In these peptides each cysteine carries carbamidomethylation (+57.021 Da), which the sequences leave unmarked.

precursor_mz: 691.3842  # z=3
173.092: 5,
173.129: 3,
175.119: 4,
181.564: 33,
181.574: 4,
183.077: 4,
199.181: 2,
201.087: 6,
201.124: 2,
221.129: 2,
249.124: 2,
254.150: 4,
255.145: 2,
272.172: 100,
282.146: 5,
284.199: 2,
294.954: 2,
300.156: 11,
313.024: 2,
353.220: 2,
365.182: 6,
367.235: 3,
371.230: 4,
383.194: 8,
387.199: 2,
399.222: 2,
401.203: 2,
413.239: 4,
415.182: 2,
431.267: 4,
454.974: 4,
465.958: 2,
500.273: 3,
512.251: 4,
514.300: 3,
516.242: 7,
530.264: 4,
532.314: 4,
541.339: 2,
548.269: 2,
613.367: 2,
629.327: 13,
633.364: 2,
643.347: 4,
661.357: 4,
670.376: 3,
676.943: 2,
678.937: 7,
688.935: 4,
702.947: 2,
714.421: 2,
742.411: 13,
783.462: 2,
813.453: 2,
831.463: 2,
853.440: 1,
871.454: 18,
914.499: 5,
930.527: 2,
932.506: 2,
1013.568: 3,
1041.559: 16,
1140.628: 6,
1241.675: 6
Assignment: EAVTFLK[Acetyl]TVK[Acetyl]ELIEDPR
Confidence: probable
Modified residues: acetylation on K7 and acetylation on K10; Matched intensity: 75%; Cleavages seen: 15 of 16; Protein's organism: Saccharomyces cerevisiae; Neutral mass: 2071.131 Da; Order taken from the database: E1-A2
Marked peaks: 173.09 -> a2; 173.13 -> VT-CO internal; 175.12 -> y1; 183.08 -> b2-H2O; 201.09 -> b2; 201.12 -> VT internal; 221.13 -> TF-CO internal; 249.12 -> TF internal; 255.15 -> y2-NH3; 272.17 -> y2; 282.15 -> b3-H2O; 284.20 -> LK[Acetyl] internal; 300.16 -> b3; 353.22 -> K[Acetyl]TV-H2O internal; 371.23 -> K[Acetyl]TV internal; 383.19 -> b4-H2O; 387.20 -> y3; 399.22 -> VK[Acetyl]E internal; 401.20 -> b4; 413.24 -> K[Acetyl]EL internal; 431.27 -> FLK[Acetyl] internal; 500.27 -> TVK[Acetyl]E internal; 516.24 -> y4; 530.26 -> b5-H2O; 532.31 -> TFLK[Acetyl] internal; 541.34 -> K[Acetyl]TVK[Acetyl] internal; 548.27 -> b5; 629.33 -> y5; 633.36 -> a6; 643.35 -> b6-H2O; 661.36 -> b6; 742.41 -> y6; 813.45 -> b7-H2O; 831.46 -> b7; 853.44 -> y7-H2O; 871.45 -> y7; 914.50 -> b8-H2O; 932.51 -> b8; 1013.57 -> b9-H2O; 1041.56 -> y8; 1140.63 -> y9; 1241.68 -> y10

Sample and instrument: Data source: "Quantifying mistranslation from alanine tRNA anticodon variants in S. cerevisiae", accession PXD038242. Sample source (organism): Saccharomyces cerevisiae. Bead-beating lysis, reduction/alkylation, LysC digestion (or Sulfo-NHS acetylation plus trypsin for Lys variants), C18 stage-tip desalting; C18 nanoLC 95-min gradient, Orbitrap Eclipse data-dependent HCD MS/MS. Sample conditions: material: cells; medium: medium lacking leucine and uracil. Proteolysis was carried out with trypsin. Acquisition: HCD on Orbitrap Eclipse.